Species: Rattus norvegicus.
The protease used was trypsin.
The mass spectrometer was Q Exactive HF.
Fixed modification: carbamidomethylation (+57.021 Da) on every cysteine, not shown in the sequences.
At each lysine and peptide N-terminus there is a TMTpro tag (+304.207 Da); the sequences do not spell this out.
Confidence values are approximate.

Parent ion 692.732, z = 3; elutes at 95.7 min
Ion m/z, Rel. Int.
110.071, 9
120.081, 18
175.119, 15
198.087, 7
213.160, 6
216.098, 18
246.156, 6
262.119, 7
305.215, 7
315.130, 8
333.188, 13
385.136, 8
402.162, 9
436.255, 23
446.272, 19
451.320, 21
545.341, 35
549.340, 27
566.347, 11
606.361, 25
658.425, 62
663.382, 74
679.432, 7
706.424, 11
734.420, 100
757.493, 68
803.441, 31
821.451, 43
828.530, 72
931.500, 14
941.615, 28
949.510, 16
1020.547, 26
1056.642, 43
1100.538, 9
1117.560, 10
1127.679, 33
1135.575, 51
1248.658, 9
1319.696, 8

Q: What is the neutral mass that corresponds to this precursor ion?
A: 2075.174 Da [(m/z − 1.00728) × 3].

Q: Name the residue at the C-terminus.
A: Arginine, symbol R.

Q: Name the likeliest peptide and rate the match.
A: {"MIGGASQADLAVLVISAR": 0.99}

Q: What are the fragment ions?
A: y1 175.12; internal SQ-H2O 198.09; internal VL 213.16; internal SQ 216.10; y2 246.16; cleaved tag 305.22; internal QAD 315.13; y3 333.19; internal SQAD 402.16; b1 436.26; y4 446.27; y5 545.34; b2 549.34; b3 606.36; y6 658.43; b4 663.38; a5 706.42; b5 734.42; y7 757.49; b6-H2O 803.44; b6 821.45; y8 828.53; b7-H2O 931.50; y9 941.62; b7 949.51; b8 1020.55; y10 1056.64; b9-H2O 1117.56; y11 1127.68; b9 1135.58; b10 1248.66; b11 1319.70

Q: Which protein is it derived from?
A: G1 to S phase transition 1 (Gspt1, M0RC00), residues 306 to 323 (shared; other genes: 1).